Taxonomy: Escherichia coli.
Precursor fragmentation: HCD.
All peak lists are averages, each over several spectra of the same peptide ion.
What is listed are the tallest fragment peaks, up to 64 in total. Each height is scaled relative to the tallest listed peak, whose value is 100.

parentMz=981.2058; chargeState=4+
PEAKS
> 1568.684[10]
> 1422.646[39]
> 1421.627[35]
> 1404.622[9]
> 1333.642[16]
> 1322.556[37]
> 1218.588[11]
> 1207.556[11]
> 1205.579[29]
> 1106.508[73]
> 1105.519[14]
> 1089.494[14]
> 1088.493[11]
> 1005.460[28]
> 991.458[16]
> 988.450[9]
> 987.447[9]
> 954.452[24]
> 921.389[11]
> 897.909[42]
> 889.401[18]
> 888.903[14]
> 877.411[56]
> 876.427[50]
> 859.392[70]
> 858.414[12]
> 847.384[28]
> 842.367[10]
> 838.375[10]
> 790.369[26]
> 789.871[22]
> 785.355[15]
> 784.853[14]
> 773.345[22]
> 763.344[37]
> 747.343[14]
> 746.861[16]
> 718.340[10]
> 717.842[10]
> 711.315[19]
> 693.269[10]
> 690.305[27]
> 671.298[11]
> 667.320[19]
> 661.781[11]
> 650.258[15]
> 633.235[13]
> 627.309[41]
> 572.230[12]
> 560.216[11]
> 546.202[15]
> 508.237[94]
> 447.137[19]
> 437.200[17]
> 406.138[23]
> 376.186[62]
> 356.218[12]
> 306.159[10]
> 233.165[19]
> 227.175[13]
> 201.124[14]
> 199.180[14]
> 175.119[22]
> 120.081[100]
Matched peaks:
- immonium F, 120.081
- internal FID, 376.186
- b4, 406.138
- internal DSED, 447.137
- b6-NH3, 633.235
- b6, 650.258
- y14-NH3(2+), 711.315
- y7-NH3, 747.343
- b7, 763.344
- y16-H2O(2+), 789.871
- y16-NH3(2+), 790.369
- y17(2+), 842.367
- b8-H2O, 858.414
- b8-NH3, 859.392
- b8, 876.427
- b9, 991.458
- b12, 1322.556
- b13-NH3, 1404.622
- b13, 1421.627
- y27(2+), 1422.646
- b14, 1568.684
Top candidate: SGM(+15.99)NPFLLDSEDVFIDLLTDSGTGAVTQSMQAAMMRG (0.90)
Elemental formula: C165H265N43O59S4
Theoretical neutral mass: 3920.7941 Da
Intensity explained: 42%
Source protein: Tryptophanase (tnaA, P0A853)
Position in protein: 34-70
Residues whose order the peaks leave open: S1-N4, P5-F6, E11-D12, I15-D20, S21-G37